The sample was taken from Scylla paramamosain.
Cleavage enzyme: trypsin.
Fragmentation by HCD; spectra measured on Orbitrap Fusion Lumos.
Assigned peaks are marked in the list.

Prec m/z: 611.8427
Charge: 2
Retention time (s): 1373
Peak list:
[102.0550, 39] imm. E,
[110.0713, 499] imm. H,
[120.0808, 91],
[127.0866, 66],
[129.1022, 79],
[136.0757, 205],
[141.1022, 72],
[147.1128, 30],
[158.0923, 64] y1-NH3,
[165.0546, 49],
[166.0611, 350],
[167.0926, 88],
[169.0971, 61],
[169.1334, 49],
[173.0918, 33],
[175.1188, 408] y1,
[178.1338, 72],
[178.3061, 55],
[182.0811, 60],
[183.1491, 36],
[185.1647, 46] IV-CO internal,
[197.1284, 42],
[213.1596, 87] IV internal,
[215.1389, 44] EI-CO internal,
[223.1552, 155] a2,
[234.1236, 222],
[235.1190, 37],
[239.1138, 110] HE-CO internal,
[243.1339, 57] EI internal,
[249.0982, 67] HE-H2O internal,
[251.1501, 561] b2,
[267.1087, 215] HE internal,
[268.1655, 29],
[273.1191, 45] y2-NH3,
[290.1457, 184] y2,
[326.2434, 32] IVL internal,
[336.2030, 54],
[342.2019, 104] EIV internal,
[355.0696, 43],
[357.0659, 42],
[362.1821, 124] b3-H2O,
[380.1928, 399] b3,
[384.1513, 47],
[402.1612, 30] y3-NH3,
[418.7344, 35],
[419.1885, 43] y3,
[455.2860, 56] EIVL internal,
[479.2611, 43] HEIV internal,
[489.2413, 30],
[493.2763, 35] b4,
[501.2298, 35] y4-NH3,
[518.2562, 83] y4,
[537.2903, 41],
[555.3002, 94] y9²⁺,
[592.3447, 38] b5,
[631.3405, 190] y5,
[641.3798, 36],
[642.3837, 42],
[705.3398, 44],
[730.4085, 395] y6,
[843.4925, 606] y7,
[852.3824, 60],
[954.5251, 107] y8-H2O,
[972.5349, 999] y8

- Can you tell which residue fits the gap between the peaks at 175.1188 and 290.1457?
  gap=115.0269; residue=aspartate (D); residue mass=115.0269

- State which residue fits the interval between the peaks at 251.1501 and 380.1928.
  A difference of 129.0427 is observed; it matches glutamate (E), residue mass 129.0426.

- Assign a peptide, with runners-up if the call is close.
  IHEIVLVEDR, 99%